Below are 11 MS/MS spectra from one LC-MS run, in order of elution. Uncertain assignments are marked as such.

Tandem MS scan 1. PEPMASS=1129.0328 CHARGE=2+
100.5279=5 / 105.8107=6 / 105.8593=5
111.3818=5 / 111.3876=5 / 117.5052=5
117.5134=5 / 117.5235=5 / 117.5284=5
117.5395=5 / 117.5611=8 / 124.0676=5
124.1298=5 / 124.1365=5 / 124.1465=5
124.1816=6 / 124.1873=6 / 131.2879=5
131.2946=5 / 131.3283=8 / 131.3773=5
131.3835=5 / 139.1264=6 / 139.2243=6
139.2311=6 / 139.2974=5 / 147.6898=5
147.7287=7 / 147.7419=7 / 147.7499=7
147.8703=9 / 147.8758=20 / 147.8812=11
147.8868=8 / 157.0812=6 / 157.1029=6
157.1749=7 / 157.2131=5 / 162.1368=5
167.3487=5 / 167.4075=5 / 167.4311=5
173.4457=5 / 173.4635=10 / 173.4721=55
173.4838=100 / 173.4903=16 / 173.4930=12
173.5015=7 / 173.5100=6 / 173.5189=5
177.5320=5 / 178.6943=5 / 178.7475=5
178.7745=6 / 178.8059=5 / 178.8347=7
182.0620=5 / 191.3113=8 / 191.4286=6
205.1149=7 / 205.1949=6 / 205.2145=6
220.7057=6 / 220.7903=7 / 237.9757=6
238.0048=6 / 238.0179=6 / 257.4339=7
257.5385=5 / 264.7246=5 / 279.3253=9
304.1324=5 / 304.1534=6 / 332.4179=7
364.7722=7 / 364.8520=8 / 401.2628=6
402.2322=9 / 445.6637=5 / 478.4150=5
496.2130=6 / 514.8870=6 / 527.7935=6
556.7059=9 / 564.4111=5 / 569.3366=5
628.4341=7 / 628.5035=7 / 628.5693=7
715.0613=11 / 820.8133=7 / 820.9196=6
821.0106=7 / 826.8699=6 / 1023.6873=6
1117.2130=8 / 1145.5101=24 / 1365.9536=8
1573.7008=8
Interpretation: EATAPLTTGAAQPDTSPDADTAR
Assignment confidence: tentative, 60%
Labelled peaks:
1145.5101	y11
1573.7008	y16

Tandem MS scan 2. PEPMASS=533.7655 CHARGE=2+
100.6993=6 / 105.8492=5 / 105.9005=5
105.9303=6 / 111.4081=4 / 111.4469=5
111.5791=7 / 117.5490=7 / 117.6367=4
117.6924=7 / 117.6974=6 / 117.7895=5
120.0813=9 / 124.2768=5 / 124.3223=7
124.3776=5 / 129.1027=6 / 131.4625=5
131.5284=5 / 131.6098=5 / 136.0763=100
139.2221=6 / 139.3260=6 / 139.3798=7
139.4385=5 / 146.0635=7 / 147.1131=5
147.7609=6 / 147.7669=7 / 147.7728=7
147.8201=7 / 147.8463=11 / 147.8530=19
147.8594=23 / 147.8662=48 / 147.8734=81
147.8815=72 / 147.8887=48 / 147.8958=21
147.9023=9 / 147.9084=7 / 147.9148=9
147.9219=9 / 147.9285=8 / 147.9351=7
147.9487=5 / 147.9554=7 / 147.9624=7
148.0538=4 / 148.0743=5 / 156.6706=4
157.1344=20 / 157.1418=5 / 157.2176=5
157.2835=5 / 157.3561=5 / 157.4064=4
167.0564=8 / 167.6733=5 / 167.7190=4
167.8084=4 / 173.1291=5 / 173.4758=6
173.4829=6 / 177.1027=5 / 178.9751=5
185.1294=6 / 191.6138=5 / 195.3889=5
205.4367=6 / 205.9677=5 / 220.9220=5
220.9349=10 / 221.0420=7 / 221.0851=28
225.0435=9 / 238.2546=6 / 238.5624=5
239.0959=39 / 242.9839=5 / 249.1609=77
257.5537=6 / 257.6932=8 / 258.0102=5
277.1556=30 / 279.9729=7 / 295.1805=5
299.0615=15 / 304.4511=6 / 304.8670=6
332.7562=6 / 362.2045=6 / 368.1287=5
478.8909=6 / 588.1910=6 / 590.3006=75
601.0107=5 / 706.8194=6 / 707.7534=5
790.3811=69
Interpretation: YLAEPMSQK
Assignment confidence: fairly confident, 90%
Labelled peaks:
129.1027	y1-H2O
136.0763	Imm-Y
147.1131	y1
249.1609	a2
277.1556	b2
362.2045	y3
590.3006	y5
790.3811	y7

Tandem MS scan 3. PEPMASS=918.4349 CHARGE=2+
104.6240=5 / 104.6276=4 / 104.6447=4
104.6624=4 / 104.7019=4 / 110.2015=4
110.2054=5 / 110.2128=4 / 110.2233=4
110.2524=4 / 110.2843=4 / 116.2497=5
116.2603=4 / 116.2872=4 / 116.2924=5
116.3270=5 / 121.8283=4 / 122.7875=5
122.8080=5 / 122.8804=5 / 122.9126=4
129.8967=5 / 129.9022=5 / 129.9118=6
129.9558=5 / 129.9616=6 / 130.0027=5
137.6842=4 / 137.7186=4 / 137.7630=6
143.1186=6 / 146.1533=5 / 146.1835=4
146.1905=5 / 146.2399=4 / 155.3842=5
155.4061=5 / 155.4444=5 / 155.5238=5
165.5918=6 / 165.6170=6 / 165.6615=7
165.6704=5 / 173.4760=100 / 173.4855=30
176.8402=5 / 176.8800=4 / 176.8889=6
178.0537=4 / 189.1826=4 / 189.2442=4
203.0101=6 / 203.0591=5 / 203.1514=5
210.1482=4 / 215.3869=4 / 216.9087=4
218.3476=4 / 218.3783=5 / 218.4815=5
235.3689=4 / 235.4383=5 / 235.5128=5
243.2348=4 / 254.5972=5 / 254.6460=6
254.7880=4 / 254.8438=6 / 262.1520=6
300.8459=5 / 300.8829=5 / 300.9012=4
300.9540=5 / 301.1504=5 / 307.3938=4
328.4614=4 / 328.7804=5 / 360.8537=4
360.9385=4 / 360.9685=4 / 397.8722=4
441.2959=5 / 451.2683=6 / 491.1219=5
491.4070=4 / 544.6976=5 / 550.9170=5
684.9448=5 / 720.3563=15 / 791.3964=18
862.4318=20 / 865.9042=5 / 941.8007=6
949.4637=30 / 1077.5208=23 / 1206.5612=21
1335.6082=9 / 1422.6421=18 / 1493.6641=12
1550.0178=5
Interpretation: SIAAASEEQSAASEEISR
Assignment confidence: confident, 99%
Labelled peaks:
262.1520	y2
301.1504	internal AAAS
720.3563	y6
791.3964	y7
862.4318	y8
949.4637	y9
1077.5208	y10
1206.5612	y11
1335.6082	y12
1422.6421	y13

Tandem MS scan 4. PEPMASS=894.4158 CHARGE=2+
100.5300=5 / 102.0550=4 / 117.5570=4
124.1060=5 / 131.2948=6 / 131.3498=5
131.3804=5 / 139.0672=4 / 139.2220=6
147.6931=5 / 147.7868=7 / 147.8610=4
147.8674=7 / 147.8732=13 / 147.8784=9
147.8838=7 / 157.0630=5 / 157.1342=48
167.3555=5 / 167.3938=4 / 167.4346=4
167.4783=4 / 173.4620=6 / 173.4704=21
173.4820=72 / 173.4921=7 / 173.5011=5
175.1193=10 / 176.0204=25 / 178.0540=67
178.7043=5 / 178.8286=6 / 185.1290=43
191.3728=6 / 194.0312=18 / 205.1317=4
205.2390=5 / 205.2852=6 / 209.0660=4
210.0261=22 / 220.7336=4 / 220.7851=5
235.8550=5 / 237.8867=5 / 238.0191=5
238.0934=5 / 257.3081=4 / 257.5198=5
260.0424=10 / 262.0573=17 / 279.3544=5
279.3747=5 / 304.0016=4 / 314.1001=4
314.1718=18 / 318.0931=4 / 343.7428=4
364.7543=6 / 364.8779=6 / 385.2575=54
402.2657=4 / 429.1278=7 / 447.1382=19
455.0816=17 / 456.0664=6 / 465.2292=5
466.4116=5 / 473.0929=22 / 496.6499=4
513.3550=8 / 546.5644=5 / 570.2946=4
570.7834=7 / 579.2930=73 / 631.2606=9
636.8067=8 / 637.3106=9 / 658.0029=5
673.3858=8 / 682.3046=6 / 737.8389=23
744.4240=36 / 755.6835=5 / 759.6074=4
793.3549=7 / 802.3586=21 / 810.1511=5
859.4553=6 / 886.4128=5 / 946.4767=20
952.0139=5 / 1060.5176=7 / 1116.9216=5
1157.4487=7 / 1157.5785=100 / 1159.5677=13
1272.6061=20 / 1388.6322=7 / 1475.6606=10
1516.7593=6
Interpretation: ALESDDPNSDAC[Carbamidomethyl]KPIR
Assignment confidence: confident, 99%
Labelled peaks:
102.0550	Imm-E
157.1342	a2
175.1193	y1
185.1290	b2
314.1718	b3
318.0931	internal SDD
385.2575	y3
447.1382	internal ESDD
465.2292	y8-NH3++
513.3550	y4
570.2946	y10-H2O++
570.7834	y10-NH3++
579.2930	y10++
631.2606	b6
636.8067	y11++
637.3106	y11++ 13C
673.3858	y5
737.8389	y13++
744.4240	y6
793.3549	y14-H2O++
802.3586	y14++
859.4553	y7
946.4767	y8
1060.5176	y9
1157.5785	y10
1272.6061	y11

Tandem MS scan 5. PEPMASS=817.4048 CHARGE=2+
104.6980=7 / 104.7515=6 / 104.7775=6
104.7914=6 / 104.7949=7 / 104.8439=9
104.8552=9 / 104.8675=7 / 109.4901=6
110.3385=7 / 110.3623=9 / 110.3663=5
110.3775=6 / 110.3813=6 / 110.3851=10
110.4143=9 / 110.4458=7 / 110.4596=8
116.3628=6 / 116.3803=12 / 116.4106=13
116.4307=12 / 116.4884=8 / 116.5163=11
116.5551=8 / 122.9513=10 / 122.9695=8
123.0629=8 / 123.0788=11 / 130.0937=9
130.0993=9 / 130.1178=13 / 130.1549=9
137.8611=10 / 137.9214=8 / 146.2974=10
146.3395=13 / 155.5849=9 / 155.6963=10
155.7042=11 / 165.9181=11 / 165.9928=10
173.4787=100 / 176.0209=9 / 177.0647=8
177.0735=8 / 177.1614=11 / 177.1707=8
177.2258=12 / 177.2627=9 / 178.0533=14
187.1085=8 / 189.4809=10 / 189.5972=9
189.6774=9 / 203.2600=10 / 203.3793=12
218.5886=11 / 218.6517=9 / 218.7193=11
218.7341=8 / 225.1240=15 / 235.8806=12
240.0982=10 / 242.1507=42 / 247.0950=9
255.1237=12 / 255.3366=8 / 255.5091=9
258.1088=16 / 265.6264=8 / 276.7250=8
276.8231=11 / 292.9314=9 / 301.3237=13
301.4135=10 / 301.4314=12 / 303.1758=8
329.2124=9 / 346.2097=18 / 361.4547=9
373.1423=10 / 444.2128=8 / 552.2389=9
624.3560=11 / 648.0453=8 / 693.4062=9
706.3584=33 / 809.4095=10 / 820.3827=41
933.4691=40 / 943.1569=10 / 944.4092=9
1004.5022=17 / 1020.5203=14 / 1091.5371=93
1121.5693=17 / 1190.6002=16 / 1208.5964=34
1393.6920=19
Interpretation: SVEQVSALSEETAQR
Assignment confidence: confident, 99%
Labelled peaks:
187.1085	b2
303.1758	y2
444.2128	b4
820.3827	y7
933.4691	y8
1004.5022	y9
1091.5371	y10
1190.6002	y11
Likely also present: IQGQSTSNIC[Carbamidomethyl]SIAQK, charge 2, m/z 817.91; its peaks: b2 242.1507, y3 346.2097, y6 706.3584, y9 1020.5203, y10 1121.5693, y11 1208.5964

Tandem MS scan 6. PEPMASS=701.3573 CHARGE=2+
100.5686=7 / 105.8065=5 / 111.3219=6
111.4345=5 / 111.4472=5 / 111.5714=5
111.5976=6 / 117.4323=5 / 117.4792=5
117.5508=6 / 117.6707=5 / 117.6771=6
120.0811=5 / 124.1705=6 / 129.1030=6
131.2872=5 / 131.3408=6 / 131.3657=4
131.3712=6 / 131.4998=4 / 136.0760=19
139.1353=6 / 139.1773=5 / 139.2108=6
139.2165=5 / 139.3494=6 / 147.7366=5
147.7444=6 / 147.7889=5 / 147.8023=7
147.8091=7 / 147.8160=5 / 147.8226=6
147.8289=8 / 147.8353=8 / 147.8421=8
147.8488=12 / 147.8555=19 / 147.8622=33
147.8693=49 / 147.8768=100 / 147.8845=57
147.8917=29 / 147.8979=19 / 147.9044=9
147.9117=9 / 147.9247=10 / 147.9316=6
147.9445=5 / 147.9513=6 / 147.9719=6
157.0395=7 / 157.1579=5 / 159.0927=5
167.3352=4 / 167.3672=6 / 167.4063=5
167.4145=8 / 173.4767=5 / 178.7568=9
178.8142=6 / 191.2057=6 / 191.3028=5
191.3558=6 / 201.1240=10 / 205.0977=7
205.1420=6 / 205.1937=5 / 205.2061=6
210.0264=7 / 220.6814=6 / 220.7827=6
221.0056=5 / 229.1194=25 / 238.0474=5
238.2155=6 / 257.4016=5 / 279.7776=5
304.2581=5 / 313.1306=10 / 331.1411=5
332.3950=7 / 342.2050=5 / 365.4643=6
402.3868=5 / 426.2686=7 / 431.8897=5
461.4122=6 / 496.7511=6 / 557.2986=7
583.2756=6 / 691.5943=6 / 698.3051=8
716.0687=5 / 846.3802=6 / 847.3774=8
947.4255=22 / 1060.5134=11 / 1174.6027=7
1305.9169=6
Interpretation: EVLLTSMESHQK
Assignment confidence: fairly confident, 90%
Labelled peaks:
129.1030	y1-H2O
201.1240	a2
229.1194	b2
342.2050	b3
846.3802	y7
947.4255	y8
1060.5134	y9

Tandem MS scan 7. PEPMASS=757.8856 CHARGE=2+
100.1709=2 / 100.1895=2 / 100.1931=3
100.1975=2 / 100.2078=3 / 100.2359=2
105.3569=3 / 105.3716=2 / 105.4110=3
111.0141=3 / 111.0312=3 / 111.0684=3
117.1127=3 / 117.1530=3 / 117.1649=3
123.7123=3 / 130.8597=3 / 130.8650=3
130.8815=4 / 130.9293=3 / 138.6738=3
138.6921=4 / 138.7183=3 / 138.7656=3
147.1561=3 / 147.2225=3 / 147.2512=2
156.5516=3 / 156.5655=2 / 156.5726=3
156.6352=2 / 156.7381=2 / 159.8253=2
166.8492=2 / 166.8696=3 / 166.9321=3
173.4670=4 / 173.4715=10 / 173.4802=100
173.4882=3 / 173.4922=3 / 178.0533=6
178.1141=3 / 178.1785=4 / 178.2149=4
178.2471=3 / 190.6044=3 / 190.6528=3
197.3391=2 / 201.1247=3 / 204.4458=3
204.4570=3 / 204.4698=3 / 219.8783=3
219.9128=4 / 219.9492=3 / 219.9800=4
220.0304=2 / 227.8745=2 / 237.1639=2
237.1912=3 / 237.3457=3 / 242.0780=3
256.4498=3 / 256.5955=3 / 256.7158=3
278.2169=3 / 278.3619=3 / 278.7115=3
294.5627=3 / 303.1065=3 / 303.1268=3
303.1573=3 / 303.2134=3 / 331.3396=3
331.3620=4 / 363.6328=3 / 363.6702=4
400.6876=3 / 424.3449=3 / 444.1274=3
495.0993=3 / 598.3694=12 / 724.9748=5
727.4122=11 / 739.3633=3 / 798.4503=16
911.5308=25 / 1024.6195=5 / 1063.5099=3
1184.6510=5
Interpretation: DSGAC[Carbamidomethyl]ILAEGPGIVR
Assignment confidence: fairly confident, 90%
Labelled peaks:
242.0780	b3-H2O
598.3694	y6
727.4122	y7
798.4503	y8
911.5308	y9
1024.6195	y10
1184.6510	y11

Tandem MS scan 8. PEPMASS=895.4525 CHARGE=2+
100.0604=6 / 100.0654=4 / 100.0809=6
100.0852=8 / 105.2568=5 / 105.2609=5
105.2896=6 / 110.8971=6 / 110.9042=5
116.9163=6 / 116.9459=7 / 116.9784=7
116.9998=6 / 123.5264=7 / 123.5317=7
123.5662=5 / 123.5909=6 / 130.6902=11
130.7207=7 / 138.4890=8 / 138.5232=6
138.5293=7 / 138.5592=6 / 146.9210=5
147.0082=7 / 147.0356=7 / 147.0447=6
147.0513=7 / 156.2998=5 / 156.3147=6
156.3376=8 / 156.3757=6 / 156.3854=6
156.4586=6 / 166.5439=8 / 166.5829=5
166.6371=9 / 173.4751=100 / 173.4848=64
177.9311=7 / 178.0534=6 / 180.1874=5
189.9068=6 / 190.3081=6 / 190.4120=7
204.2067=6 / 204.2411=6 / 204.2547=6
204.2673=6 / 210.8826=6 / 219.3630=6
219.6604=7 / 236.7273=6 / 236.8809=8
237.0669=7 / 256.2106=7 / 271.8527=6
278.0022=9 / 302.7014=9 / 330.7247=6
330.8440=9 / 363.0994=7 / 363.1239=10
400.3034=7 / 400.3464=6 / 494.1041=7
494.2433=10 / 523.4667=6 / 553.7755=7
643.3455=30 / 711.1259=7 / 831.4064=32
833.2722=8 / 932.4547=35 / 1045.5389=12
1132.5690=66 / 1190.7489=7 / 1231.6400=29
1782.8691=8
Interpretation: LDASTAVSLTGMPELER
Assignment confidence: fairly confident, 90%
Labelled peaks:
643.3455	y5
831.4064	y7
932.4547	y8
1045.5389	y9
1132.5690	y10
1231.6400	y11

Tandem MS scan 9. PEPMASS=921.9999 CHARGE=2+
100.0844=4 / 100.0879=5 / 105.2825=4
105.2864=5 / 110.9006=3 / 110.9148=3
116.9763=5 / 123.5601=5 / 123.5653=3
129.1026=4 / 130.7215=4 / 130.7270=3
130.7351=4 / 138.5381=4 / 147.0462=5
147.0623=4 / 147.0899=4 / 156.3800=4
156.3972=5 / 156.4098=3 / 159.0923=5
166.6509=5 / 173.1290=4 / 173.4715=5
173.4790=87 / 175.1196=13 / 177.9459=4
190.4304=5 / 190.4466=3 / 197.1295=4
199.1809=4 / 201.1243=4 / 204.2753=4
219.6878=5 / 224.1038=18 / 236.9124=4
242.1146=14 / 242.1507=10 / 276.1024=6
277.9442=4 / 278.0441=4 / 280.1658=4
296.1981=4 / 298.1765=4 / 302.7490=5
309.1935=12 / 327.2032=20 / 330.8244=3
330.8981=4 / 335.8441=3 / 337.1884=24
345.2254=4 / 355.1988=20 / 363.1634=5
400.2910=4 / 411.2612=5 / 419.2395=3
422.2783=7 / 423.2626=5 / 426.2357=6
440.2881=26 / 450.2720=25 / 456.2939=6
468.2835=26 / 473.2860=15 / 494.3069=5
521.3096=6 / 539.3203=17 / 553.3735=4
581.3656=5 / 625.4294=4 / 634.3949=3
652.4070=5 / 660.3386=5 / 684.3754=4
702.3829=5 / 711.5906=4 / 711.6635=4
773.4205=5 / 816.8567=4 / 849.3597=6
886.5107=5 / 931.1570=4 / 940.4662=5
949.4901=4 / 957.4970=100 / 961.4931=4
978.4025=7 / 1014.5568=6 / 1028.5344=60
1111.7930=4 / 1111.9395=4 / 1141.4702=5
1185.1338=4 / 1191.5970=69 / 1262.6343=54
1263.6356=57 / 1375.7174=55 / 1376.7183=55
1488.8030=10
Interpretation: GPSLIIAYAPC[Carbamidomethyl]INQGIR
Assignment confidence: confident, 99%
Labelled peaks:
173.1290	internal SL-CO
175.1196	y1
201.1243	internal SL
224.1038	b3-H2O
242.1146	b3
280.1658	internal PSL-H2O
298.1765	internal PSL
327.2032	a4
337.1884	b4-H2O
345.2254	y3
355.1988	b4
411.2612	internal PSLI
440.2881	a5
450.2720	b5-H2O
468.2835	b5
473.2860	y4
553.3735	a6
581.3656	b6
634.3949	b7-H2O
652.4070	b7
886.5107	b9
940.4662	y8-NH3
957.4970	y8
1028.5344	y9
1191.5970	y10
1262.6343	y11
1263.6356	y11 13C
1375.7174	y12
1376.7183	y12 13C
1488.8030	y13

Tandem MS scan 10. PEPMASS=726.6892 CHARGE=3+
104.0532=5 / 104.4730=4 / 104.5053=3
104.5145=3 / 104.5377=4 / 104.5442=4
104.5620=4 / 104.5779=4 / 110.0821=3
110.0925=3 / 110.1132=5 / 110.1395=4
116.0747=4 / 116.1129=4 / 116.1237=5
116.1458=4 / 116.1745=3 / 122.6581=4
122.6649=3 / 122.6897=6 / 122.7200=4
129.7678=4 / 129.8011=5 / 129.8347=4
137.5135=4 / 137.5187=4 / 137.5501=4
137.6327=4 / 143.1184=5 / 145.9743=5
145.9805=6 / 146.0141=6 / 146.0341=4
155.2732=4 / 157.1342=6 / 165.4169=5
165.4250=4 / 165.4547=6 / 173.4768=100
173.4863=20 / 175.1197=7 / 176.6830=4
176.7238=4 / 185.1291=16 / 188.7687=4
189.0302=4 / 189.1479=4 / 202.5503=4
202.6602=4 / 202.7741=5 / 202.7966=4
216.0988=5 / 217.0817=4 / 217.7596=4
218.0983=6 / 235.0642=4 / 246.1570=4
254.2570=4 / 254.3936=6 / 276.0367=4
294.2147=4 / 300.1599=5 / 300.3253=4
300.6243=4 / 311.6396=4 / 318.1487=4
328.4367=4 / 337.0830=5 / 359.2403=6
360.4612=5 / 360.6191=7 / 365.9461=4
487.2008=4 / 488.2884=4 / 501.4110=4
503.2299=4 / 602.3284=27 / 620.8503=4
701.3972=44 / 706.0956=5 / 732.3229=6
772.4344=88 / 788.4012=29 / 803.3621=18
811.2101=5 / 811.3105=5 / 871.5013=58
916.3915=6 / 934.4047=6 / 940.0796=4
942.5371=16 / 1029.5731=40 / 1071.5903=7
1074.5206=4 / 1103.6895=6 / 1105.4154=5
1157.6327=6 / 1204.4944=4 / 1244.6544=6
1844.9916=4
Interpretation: IASEMAEAMSQSAVAVNELAR
Assignment confidence: confident, 99%
Labelled peaks:
104.0532	Imm-M
157.1342	a2
175.1197	y1
185.1291	b2
216.0988	internal SQ
217.0817	internal SE
246.1570	y2
359.2403	y3
488.2884	y4
602.3284	y5
701.3972	y6
732.3229	b7
772.4344	y7
788.4012	y15++
803.3621	b8
871.5013	y8
916.3915	b9-H2O
934.4047	b9
942.5371	y9
1029.5731	y10
1157.6327	y11
1244.6544	y12

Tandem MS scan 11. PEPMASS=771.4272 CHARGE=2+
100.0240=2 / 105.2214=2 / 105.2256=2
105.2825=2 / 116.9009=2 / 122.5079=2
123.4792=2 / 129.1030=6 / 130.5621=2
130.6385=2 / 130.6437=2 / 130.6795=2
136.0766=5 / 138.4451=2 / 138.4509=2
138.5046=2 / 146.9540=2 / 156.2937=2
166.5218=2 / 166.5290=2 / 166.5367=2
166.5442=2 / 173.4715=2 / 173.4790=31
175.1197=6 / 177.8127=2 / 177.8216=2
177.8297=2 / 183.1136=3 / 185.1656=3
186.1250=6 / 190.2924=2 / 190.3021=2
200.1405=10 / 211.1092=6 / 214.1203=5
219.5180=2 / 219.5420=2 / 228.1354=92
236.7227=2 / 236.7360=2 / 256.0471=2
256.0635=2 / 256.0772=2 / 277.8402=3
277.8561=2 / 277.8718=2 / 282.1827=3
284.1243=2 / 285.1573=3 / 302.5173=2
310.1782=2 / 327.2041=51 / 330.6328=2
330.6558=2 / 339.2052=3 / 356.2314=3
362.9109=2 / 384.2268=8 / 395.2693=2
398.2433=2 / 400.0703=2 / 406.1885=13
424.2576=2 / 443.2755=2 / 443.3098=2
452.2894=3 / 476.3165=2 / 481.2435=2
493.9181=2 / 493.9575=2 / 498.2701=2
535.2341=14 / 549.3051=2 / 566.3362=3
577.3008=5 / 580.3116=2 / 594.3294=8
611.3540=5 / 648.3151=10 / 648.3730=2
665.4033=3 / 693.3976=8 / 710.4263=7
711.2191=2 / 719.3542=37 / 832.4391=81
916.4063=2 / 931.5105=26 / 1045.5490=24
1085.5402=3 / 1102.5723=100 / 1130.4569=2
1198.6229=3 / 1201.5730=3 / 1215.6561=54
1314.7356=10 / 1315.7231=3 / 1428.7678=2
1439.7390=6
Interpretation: INVLGNVIALEAC[Carbamidomethyl]R
Assignment confidence: confident, 99%
Labelled peaks:
175.1197	y1
186.1250	internal NV-CO
200.1405	a2
211.1092	b2-NH3
214.1203	internal NV
228.1354	b2
285.1573	internal LGN
310.1782	b3-NH3
327.2041	b3
384.2268	internal NVLG
398.2433	internal NVIA
406.1885	y3
535.2341	y4
594.3294	b6-NH3
611.3540	b6
648.3151	y5
693.3976	b7-NH3
710.4263	b7
719.3542	y6
832.4391	y7
931.5105	y8
1045.5490	y9
1085.5402	y10-NH3
1102.5723	y10
1198.6229	y11-NH3
1215.6561	y11
1314.7356	y12
1428.7678	y13

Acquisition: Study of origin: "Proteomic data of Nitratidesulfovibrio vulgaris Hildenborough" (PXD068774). The sample comes from Nitratidesulfovibrio vulgaris str. Hildenborough. Conditions of this sample: strain: Hildenborough DSM 644; material: whole cell pellet; treatment: no sulfamethoxazole; dose: 0 µM; medium: hydrogen, acetate, sulfate; time: day 31, late stationary phase; extract: tryptic digest of crude extract. Protease for the digest: trypsin. Data were collected with HCD fragmentation on Orbitrap Fusion.